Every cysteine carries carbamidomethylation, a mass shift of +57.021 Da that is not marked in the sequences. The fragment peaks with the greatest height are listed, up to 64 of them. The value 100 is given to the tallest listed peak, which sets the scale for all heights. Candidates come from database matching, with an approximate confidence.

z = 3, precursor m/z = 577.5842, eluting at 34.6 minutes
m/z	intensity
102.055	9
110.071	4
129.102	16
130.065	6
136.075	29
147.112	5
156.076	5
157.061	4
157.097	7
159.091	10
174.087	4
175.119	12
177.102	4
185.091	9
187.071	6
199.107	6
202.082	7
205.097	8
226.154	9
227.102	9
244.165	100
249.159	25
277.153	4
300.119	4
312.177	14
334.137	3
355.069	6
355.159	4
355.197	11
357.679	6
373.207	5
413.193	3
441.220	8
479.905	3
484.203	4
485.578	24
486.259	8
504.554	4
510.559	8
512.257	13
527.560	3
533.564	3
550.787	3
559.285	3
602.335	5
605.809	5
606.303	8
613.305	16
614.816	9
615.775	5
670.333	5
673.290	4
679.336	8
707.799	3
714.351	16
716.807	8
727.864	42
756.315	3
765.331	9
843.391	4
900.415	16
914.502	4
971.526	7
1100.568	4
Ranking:
1. GGSPSDSGWGETTAEHR (prob. 0.99)
PTMs: none
Formula: C70H103N23O29
Calculated mass: 1729.7292 Da
Error: +0.9 ppm
Share of listed intensity explained: 30%
Bond coverage: 12 of 16
Protein: Oxidoreductase (Mp_4g17890, A0AAF6BB03)
Protein positions: 264-280
Organism: Marchantia polymorpha
Order not shown by the fragments: G1-S3, S7-W9
Ions assigned:
102.055	9	imm(E)
110.071	4	imm(H)
129.102	16	none
130.065	6	none
136.075	29	none
147.112	5	none
156.076	5	none
157.061	4	none
157.097	7	none
159.091	10	imm(W)
174.087	4	a3
175.119	12	y1
177.102	4	none
185.091	9	none
187.071	6	none
199.107	6	none
202.082	7	b3
205.097	8	none
226.154	9	none
227.102	9	none
244.165	100	none
249.159	25	none
277.153	4	none
300.119	4	internal PSD
312.177	14	y2
334.137	3	none
355.069	6	none
355.159	4	none
355.197	11	none
357.679	6	y6++
373.207	5	none
413.193	3	y7-H2O++
441.220	8	y3
479.905	3	none
484.203	4	none
485.578	24	none
486.259	8	none
504.554	4	none
510.559	8	y14+++
512.257	13	y4
527.560	3	none
533.564	3	none
550.787	3	none
559.285	3	none
602.335	5	none
605.809	5	none
606.303	8	none
613.305	16	y5
614.816	9	none
615.775	5	y11++
670.333	5	none
673.290	4	y12++
679.336	8	none
707.799	3	y13-H2O++
714.351	16	y6
716.807	8	y13++
727.864	42	none
756.315	3	none
765.331	9	y14++
843.391	4	y7
900.415	16	y8
914.502	4	none
971.526	7	none
1100.568	4	none

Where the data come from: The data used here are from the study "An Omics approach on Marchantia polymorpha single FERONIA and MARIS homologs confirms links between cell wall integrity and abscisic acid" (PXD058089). The sample analysed here came from Marchantia polymorpha. Sample details: run type: fraction series; material: thallus with rhizoids; pooled conditions: Tak-1, Tak-2, Mpfer-1, Mpmri-1; extract: strong cation exchange fractionation; fraction: SCX fraction 7. Cleavage enzyme: trypsin. Spectra from Q Exactive Plus, fragmentation method HCD.